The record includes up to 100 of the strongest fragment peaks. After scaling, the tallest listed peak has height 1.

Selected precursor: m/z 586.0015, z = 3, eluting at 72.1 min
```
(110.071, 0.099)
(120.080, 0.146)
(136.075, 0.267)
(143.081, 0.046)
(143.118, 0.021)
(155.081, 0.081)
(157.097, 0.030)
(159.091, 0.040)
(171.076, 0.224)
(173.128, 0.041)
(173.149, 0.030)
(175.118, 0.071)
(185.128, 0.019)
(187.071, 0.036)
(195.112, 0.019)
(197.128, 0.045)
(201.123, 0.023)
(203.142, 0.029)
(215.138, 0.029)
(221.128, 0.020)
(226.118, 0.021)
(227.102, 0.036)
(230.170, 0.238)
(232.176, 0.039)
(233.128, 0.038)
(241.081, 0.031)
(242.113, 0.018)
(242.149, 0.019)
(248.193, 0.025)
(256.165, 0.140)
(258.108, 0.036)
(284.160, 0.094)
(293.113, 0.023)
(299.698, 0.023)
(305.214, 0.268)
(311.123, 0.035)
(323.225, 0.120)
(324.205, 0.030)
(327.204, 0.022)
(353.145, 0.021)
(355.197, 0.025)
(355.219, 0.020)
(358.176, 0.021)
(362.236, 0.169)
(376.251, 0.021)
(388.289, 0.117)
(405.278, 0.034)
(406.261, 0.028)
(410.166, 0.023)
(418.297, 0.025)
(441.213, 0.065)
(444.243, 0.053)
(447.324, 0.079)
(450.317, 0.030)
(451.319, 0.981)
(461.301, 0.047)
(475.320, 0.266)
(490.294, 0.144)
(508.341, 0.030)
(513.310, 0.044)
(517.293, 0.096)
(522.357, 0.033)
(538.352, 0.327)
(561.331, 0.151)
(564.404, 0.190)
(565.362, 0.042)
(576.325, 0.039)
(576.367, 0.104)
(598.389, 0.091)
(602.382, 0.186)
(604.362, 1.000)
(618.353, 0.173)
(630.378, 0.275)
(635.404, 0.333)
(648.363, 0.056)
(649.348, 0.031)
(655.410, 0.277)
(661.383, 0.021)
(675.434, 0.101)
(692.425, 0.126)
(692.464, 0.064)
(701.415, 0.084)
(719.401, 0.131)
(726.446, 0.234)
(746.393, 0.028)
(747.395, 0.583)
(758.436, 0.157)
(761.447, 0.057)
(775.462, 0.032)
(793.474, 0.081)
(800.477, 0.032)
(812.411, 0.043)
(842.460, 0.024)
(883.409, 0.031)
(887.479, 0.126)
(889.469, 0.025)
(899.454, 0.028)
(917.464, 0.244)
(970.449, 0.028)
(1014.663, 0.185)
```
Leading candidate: (+304.21)-GQAGEP(+15.99)GIAGFK(+304.21)
Certainty: 0.75
Neutral mass: 1754.983 Da
Annotated peaks:
  120.08 imm F
  242.15 GIA internal
  258.11 AGE internal
  284.16 P(+15.99)GI internal
  299.70 y2^2
  305.21 tag ion
  355.20 P(+15.99)GIA internal
  362.24 b1
  451.32 y1
  490.29 b2
  561.33 b3
  598.39 y2
  618.35 b4
  655.41 y3
  719.40 a5
  726.45 y4
  747.40 b5
  889.47 a7
  899.45 b7-H2O
  917.46 b7

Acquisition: organism=Mus musculus. Sample details: material: chondrocytes; extract: total protein (unenriched); fraction: 06. The proteins were cleaved with trypsin. Measured on Orbitrap Fusion Lumos.